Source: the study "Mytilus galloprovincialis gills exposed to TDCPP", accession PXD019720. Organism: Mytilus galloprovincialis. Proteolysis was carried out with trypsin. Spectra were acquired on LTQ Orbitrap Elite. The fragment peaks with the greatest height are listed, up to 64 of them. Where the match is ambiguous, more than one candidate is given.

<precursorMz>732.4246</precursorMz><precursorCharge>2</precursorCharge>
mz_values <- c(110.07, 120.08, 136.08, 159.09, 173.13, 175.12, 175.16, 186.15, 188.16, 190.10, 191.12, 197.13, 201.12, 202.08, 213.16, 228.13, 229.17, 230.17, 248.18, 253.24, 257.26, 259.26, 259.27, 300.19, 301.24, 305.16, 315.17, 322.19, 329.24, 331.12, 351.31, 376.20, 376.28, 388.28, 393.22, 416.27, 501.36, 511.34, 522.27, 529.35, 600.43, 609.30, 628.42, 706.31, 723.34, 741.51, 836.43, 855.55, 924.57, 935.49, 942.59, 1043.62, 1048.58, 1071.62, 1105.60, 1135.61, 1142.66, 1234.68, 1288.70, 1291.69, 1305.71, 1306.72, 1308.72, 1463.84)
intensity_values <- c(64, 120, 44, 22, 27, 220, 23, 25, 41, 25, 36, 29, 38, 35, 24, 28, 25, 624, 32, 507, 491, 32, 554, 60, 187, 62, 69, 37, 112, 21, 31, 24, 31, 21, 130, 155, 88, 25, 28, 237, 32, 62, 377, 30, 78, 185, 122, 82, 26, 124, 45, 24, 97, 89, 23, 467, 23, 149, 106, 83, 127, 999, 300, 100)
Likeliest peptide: [TMT6plex]-VSLVLNSEAFR (0.99)
Modified residues: a TMT 6/10/11-plex tag on the N-terminus
Formula: C63[13C]4H111N16[15N]O19
Calculated mass: 1462.8347 Da
Error: -0.0 ppm
Bonds covered: 10 of 10
Protein: Adducin (MGAL_10B092214, A0A8B6HF54)
Location: 50-60
Observed mass: 1462.835 Da
What each peak is:
  120.08 imm. F
  173.13 int. SL-CO
  175.12 y1
  201.12 int. SL
  202.08 int. NS
  213.16 int. LV
  228.13 int. LN
  230.17 whole tag
  300.19 int. SLV
  301.24 a1
  305.16 y2-NH3
  315.17 int. LNS
  322.19 y2
  329.24 b1
  331.12 int. NSE
  376.20 y3-NH3
  388.28 a2
  393.22 y3
  416.27 b2
  501.36 a3
  511.34 b3-H2O
  522.27 y4
  529.35 b3
  600.43 a4
  609.30 y5
  628.42 b4
  706.31 y6-NH3
  723.34 y6
  741.51 b5
  836.43 y7
  855.55 b6
  924.57 b7-H2O
  935.49 y8
  942.59 b7
  1043.62 a8
  1048.58 y9
  1071.62 b8
  1135.61 y10
  1142.66 b9
  1463.84 p